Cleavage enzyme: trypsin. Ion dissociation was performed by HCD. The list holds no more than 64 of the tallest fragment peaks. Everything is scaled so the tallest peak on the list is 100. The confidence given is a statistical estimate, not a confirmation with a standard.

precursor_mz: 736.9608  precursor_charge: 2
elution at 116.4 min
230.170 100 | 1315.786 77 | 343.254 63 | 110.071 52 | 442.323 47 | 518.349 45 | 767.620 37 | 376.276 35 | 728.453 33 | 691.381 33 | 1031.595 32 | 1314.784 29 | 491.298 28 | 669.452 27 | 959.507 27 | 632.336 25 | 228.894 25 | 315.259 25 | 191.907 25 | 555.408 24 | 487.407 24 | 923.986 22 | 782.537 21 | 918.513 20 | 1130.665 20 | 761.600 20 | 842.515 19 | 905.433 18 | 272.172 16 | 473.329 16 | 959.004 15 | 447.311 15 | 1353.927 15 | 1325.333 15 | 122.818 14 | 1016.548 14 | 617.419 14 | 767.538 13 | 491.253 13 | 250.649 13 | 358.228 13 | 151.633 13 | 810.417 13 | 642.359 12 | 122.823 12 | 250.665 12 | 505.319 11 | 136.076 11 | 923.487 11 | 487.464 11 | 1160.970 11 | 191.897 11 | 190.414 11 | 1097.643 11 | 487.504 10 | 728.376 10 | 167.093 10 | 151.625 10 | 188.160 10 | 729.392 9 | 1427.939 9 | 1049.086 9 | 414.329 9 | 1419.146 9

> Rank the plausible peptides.
[+229.1629]-LVLNIGEQ[+0.9840]K[+229.1629] (confidence 99%)

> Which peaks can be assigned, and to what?
230.170  intact tag
343.254  b1+
442.323  b2+
376.276  y1+
728.453  precursor-NH3++
691.381  y4+
1031.595  y7+
669.452  b4+
315.259  a1+
555.408  b3+
782.537  b5+
918.513  y6+
1130.665  y8+
505.319  y2+
1097.643  b8+
414.329  a2+

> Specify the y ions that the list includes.
y1, y2, y4, y6, y7 and y8.

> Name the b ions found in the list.
b1, b2, b3, b4, b5 and b8.

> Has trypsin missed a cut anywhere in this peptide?
Count: 0.